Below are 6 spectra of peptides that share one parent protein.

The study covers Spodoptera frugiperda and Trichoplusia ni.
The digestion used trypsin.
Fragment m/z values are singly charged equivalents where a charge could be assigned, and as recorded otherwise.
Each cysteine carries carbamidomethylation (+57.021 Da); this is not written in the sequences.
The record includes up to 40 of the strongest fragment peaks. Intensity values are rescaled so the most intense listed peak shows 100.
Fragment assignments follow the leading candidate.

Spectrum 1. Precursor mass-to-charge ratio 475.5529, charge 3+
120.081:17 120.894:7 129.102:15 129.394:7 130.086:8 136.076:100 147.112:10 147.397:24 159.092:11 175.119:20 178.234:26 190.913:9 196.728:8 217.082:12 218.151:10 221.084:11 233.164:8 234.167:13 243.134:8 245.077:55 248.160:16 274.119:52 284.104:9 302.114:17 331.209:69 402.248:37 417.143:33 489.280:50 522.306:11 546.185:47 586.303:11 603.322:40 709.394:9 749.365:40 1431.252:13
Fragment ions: imm(Y) (136.076), imm(W) (159.092), y1 (175.119), int DE-CO (217.082), int EI (243.134), int DE (245.077), a2 (274.119), b2-H2O (284.104), b2 (302.114), y3 (331.209), y4 (402.248), b3 (417.143), y5 (489.280), b4 (546.185), y6 (603.322), y7-NH3 (749.365)
Proposed peptide: DWDEIYNSAGVR (confident)

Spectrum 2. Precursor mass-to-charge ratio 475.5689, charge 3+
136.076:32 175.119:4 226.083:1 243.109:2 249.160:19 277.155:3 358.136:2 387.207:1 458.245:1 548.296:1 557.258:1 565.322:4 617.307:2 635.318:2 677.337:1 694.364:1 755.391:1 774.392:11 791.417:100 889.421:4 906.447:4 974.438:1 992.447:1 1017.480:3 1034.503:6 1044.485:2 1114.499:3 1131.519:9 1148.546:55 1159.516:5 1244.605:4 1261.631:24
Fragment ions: imm(Y) (136.076), y1 (175.119), int NQ (243.109), a2 (249.160), b2 (277.155), int NQD (358.136), y6-H2O++ (387.207), y4-NH3 (548.296), y4 (565.322), int PEFSR (617.307), y5-NH3 (677.337), y5 (694.364), y6-NH3 (774.392), y6 (791.417), y7-NH3 (889.421), y7 (906.447), y8-NH3 (1017.480), y8 (1034.503), y9-NH3 (1131.519), y9 (1148.546), y10-NH3 (1244.605), y10 (1261.631)
Proposed peptide: YLNQDPEFSRR (confident)

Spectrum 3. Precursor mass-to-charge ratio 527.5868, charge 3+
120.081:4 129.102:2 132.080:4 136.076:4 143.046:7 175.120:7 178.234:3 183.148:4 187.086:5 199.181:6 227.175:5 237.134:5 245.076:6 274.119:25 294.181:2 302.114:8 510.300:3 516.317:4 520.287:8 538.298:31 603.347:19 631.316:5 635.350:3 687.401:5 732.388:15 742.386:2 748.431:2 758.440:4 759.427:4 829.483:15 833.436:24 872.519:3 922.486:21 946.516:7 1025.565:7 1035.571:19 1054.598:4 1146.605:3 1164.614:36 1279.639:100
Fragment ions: imm(Y) (136.076), y1 (175.120), int DE (245.076), a2 (274.119), b2 (302.114), y11-H2O++ (631.316), y7 (759.427), y8 (922.486), y9 (1035.571), y10-H2O (1146.605), y10 (1164.614), y11 (1279.639)
Proposed peptide: DWDEIYNSAGVRR (confident)

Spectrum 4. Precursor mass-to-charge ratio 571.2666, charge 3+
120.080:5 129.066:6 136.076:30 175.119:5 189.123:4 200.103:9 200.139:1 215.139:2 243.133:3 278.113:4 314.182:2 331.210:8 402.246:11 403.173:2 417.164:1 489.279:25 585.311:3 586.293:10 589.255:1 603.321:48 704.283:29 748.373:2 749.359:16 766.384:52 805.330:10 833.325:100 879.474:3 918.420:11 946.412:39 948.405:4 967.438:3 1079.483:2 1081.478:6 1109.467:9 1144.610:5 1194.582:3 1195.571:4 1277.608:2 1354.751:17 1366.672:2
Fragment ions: int AG (129.066), imm(Y) (136.076), y1 (175.119), int EI-CO (215.139), int EI (243.133), int YN (278.113), y3-NH3 (314.182), y3 (331.210), y4 (402.246), b3 (403.173), b6++ (417.164), y5 (489.279), y6-H2O (585.311), y6-NH3 (586.293), b4 (589.255), y6 (603.321), b5 (704.283), y7-H2O (748.373), y7-NH3 (749.359), y7 (766.384), a6 (805.330), b6 (833.325), y8 (879.474), a7 (918.420), b7 (946.412), a8 (1081.478), b8 (1109.467)
Proposed peptide: MRDWDEIYNSAGVR (confident)

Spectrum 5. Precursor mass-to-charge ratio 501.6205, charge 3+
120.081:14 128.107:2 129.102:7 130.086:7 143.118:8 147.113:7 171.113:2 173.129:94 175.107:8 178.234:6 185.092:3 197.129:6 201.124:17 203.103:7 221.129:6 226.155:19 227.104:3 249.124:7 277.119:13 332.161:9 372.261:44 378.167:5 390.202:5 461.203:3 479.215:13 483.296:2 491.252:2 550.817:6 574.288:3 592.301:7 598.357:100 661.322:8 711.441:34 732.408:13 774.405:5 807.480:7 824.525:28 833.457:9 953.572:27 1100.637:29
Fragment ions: imm(F) (120.081), y1-H2O (129.102), y1-NH3 (130.086), y1 (147.113), a2 (173.129), int TT-CO (175.107), int TT-H2O (185.092), b2 (201.124), int TT (203.103), int TF-CO (221.129), int PK (226.155), int PE (227.104), int TF (249.124), int FE (277.119), y3 (372.261), int TFE (378.167), int FEI (390.202), int TTFE (479.215), y4-H2O (483.296), int TFEI (491.252), y9++ (550.817), y5 (598.357), b6-H2O (661.322), y6 (711.441), b7-H2O (774.405), y7 (824.525), y8 (953.572), y9 (1100.637)
Proposed peptide: SITTFEILPEPKK (confident)

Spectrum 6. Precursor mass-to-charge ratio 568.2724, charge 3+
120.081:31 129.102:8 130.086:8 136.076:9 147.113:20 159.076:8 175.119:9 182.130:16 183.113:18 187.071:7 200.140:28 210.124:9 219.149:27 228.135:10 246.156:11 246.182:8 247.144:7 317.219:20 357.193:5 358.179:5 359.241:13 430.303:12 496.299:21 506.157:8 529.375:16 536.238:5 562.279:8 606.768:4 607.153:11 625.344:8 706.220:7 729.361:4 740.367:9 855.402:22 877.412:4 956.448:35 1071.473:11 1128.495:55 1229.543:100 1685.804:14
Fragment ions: imm(F) (120.081), int TG (159.076), y1 (175.119), a2 (200.140), b2-H2O (210.124), int VF-CO (219.149), b2 (228.135), y2 (246.156), int VF (247.144), b3-H2O (357.193), b3-NH3 (358.179), y3 (359.241), y4 (496.299), y9++ (536.238), y11-NH3++ (606.768), y5 (625.344), b7-H2O (729.361), y6 (740.367), y7 (855.402), y8 (956.448), y9 (1071.473), y10 (1128.495), y11 (1229.543)
Proposed peptide: QVFVTGDTDDEHLAR (confident)

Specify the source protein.
glutamate synthase (NADH) (LOC113502498, A0A7E5WIC2, Trichoplusia ni).